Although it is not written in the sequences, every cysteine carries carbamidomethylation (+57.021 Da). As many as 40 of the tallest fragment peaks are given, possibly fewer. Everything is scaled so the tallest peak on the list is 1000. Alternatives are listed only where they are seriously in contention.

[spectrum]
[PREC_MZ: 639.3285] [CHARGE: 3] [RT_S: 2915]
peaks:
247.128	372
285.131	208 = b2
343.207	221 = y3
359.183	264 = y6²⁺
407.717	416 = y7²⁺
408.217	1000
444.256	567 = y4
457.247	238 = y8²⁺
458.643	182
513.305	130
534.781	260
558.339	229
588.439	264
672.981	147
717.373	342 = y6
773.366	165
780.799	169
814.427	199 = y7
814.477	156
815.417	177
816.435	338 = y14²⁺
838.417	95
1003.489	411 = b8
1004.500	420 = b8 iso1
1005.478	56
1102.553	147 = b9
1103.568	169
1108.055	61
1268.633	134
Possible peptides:
#1 FHTLFLEDVPCLTPAR (prob. 90%)
Modified residues: only the fixed ones | Molecular formula: C88H134N22O24S | Mass error: -1.3 ppm | Intensity explained: 50% | Protein match: Cell division protein ZapE (zapE, A0A0H3CC45) | Position in protein: 294-309

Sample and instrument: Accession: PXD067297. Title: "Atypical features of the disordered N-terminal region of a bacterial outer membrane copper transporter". Sample organism: Caulobacter vibrioides NA1000. Recorded for this sample: strain: NA1000; medium: PYE. For digestion, trypsin was used. MS instrument: timsTOF Pro.